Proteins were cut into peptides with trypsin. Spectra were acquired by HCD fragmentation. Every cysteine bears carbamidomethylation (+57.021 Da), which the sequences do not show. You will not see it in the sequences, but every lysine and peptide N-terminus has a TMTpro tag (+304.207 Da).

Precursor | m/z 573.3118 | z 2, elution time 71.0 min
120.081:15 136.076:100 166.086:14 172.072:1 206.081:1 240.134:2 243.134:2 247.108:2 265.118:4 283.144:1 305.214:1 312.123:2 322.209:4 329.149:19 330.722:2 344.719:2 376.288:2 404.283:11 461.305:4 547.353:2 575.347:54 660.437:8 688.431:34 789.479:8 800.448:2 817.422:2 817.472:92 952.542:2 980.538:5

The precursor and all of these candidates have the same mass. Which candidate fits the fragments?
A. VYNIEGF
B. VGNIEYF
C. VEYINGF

B, namely VGNIEYF. Ion matches (b and y): 3 for A, 8 for B and 3 for C.

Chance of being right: 0.99
Ions assigned:
immonium F 120.081
immonium Y 136.076
y1 166.086
int GN 172.072
int IE 243.134
intact tag 305.214
y2 329.149
a1 376.288
b1 404.283
b2 461.305
a3 547.353
b3 575.347
a4 660.437
b4 688.431
a5 789.479
b5-NH3 800.448
b5 817.472
a6 952.542
b6 980.538